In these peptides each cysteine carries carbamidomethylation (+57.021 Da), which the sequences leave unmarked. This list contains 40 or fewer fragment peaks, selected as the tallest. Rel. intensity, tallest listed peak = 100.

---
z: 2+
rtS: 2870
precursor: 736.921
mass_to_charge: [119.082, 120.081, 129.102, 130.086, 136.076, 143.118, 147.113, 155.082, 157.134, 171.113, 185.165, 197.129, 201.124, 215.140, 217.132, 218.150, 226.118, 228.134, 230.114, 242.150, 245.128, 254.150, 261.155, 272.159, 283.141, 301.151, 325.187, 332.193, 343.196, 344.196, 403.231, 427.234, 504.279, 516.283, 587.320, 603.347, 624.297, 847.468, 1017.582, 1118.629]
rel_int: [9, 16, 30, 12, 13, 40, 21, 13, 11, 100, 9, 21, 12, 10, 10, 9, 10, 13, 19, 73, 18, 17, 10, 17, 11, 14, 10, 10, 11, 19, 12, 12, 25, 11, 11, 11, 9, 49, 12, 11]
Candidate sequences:
* VAALTGLPFVTAANK [99%]
Calculated mass: 1471.8399 Da
Matched intensity: 78%
Bond coverage: 11 of 14
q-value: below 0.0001
From protein: Fumarate hydratase, mitochondrial (FH, A0ABI7WHS5)
Precursor neutral mass: 1471.827 Da
Assigned peaks:
147.113 → y1+
261.155 → y2+
332.193 → y3+
403.231 → y4+
504.279 → y5+
603.347 → y6+
847.468 → y8+
1017.582 → y10+
1118.629 → y11+
171.113 → b2+
242.150 → b3+
129.102 → y1-H2O+
130.086 → y1-NH3+
143.118 → a2+
197.129 → internal-LT-H2O
201.124 → internal-VT
215.140 → internal-LT
217.132 → internal-PF-CO
245.128 → internal-PF
254.150 → internal-LTG-H2O
272.159 → internal-LTG
343.196 → internal-ALTG
344.196 → internal-PFV
516.283 → internal-PFVTA
587.320 → internal-PFVTAA
120.081 → immonium F

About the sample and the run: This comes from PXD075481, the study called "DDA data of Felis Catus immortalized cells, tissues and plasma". Organism of origin: Felis catus. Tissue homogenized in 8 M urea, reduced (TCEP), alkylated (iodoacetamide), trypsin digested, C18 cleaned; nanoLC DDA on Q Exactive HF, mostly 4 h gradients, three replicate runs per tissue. Conditions of this sample: material: brain tissue; health: healthy. The protease used was trypsin. MS instrument: Q Exactive HF | fragmentation: HCD.